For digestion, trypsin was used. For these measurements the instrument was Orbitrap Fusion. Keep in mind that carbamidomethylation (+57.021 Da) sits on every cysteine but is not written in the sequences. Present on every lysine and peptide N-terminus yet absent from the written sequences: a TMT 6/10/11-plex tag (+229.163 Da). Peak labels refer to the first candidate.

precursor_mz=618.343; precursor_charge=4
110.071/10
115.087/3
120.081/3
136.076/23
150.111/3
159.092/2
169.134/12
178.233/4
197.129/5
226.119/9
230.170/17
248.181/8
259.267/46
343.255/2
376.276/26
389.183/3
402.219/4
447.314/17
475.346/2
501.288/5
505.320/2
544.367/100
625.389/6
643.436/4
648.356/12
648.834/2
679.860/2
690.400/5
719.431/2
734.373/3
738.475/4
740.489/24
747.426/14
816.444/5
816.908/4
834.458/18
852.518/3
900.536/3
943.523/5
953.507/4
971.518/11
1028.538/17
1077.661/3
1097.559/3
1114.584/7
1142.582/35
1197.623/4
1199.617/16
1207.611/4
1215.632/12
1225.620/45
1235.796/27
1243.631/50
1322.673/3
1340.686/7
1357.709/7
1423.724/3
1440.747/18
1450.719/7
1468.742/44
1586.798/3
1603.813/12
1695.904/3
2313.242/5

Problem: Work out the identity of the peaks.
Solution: 110.071 -> Imm-H, 120.081 -> Imm-F, 136.076 -> Imm-Y, 169.134 -> internal VP-CO, 197.129 -> internal VP, 226.119 -> internal PQ, 230.170 -> cleaved tag, 376.276 -> y1, 389.183 -> internal PQY, 402.219 -> b2, 447.314 -> y2, 501.288 -> b3, 544.367 -> y3, 643.436 -> y4, 648.356 -> b4, 719.431 -> a5, 740.489 -> y5, 747.426 -> b5, 816.444 -> b6-H2O, 834.458 -> b6, 943.523 -> a7, 953.507 -> b7-H2O, 971.518 -> b7, 1028.538 -> b8, 1114.584 -> a9, 1142.582 -> b9, 1215.632 -> a10, 1225.620 -> b10-H2O, 1243.631 -> b10, 1322.673 -> b11-H2O, 1340.686 -> b11, 1440.747 -> a12, 1450.719 -> b12-H2O, 1468.742 -> b12

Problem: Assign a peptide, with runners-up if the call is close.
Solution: GDVFVSHGNTPQYVPVPAK
Confidence in the match: 99%
Could also be: none

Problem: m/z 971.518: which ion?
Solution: m/z 971.518 is due to b7, that is, the first 7 residues (GDVFVSH), charge 1+.

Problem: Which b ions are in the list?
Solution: b2, b3, b4, b5, b6, b7, b8, b9, b10, b11 and b12.

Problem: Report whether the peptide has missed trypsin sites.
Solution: None present.